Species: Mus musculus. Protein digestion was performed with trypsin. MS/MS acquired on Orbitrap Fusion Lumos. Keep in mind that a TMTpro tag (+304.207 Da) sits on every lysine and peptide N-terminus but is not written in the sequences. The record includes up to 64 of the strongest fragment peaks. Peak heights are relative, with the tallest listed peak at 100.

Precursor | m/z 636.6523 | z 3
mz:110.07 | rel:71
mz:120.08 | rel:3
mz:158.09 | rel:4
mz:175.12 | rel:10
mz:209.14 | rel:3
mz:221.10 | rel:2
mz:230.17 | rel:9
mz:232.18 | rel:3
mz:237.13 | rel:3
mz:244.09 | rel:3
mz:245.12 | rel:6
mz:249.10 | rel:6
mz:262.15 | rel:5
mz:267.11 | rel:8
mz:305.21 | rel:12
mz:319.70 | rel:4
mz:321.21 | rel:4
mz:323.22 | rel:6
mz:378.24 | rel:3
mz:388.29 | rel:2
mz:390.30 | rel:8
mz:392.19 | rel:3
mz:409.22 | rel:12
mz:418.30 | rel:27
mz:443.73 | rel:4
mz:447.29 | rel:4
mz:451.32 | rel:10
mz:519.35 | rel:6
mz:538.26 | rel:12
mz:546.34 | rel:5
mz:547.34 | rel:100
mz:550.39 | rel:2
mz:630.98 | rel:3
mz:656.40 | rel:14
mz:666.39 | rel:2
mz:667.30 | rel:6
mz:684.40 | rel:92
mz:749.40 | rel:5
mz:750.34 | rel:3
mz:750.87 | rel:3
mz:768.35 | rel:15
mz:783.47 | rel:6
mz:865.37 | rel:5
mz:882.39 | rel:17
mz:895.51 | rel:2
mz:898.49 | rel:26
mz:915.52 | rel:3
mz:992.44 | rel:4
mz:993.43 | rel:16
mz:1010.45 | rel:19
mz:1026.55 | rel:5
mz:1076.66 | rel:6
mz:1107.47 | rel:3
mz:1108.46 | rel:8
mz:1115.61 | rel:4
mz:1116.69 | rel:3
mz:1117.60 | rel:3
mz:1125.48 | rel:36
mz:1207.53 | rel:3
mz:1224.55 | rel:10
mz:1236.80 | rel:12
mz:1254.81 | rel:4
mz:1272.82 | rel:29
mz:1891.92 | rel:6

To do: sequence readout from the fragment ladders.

Taking the precursor at m/z 636.6523 with its charge of 3+, we get a neutral mass of 1906.935 Da.

y fragments, read from the C-terminus, starting with one water and one proton (19.018):
y1 175.12: +156.10 = R
y2 262.15: +87.03 = S
y3 409.22: +147.07 = F
y4 538.26: +129.04 = E
y5 667.30: +129.04 = E
y6 768.35: +101.05 = T
y7 882.39: +114.04 = N
y8 1010.45: +128.06 = Q
y9 1125.48: +115.03 = D
y10 1224.55: +99.07 = V
What is left from the last y ion to MH+: 683.39 = an unresolved gap

With a proton (1.007) as the starting point, the b ladder from the N-terminus reads:
b1 418.30: +417.29 = L/I with the terminal +304.21
b2 547.34: +129.04 = E
b3 684.40: +137.06 = H
b4 783.47: +99.07 = V
b5 898.49: +115.02 = D
b6 1026.55: +128.06 = Q

IEHVDQNTEEFSR is the matched peptide, and its calculated mass is 1906.935 Da. The steps do not tell L from I, so the letters chosen there are not shown by the ladders.

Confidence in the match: almost certain, 99%
Peaks accounted for: {"b(2)": 547.34, "b(3)": 684.40, "immonium H": 110.07, "y(9)": 1125.48, "b(1)": 418.30, "b(5)": 898.49, "y(8)": 1010.45, "y(7)": 882.39, "y(8)-NH3": 993.43, "y(6)": 768.35, "a(3)": 656.40, "y(3)": 409.22, "intact tag": 305.21, "y(4)": 538.26, "y(1)": 175.12, "y(10)": 1224.55, "y(9)-NH3": 1108.46, "internal-EH": 267.11, "a(1)": 390.30, "a(2)": 519.35, "y(5)": 667.30, "y(2)-NH3": 245.12, "internal-EH-H2O": 249.10, "b(4)": 783.47, "y(7)-NH3": 865.37, "b(6)": 1026.55, "y(2)": 262.15, "y(8)-H2O": 992.44, "y(1)-NH3": 158.09, "immonium F": 120.08, "y(9)-H2O": 1107.47, "y(3)-NH3": 392.19, "internal-HV": 237.13, "internal-HV-CO": 209.14, "internal-DQ": 244.09, "y(6)-H2O": 750.34, "b(3)-H2O": 666.39}